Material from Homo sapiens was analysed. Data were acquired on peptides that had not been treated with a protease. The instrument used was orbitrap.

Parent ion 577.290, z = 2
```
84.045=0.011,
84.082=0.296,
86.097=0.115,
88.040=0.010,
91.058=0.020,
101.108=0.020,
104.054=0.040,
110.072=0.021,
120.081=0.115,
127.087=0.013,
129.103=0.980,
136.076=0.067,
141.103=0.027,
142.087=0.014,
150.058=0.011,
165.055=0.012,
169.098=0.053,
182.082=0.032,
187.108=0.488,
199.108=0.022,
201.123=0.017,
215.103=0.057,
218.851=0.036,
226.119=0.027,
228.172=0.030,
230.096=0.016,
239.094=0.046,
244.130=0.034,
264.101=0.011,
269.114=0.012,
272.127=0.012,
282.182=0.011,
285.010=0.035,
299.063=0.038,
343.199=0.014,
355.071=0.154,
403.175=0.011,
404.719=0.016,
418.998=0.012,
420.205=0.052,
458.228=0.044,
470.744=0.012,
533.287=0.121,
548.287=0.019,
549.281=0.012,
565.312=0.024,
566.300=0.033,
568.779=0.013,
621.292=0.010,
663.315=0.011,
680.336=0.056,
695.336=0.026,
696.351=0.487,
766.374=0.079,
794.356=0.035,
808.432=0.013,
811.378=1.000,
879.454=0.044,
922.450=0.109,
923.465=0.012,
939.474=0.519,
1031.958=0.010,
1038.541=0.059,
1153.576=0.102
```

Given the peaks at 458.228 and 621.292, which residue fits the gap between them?
Delta = 163.064; match: tyrosine (Y) (residue mass 163.063).

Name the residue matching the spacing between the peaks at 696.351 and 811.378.
The gap equals 115.027 and corresponds to aspartate (D), which has a residue mass of 115.027.

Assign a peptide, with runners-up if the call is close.
DVKDYLRNM (0.99)

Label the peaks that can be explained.
84.082 immonium K-NH3, 86.097 immonium L/I, 88.040 a1, 101.108 immonium K, 104.054 immonium M, 136.076 immonium Y, 150.058 y1, 187.108 a2, 215.103 b2, 228.172 internal VK, 244.130 internal KD, 264.101 y2, 343.199 b3, 403.175 y3-NH3, 420.205 y3, 458.228 b4, 533.287 y4, 548.287 internal DYLR, 568.779 precursor-NH3^2+, 621.292 b5, 696.351 y5, 794.356 y6-NH3, 811.378 y6, 922.450 y7-NH3, 939.474 y7, 1038.541 y8, 1153.576 precursor

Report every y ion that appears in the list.
y1, y2, y3, y4, y5, y6, y7 and y8.

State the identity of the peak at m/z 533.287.
At m/z 533.287: y4, corresponding to the last 4 residues (LRNM), charge 1+.

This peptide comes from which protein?
Cell cycle progression protein 1 (CCPG1, Q9ULG6), residues 703 to 711.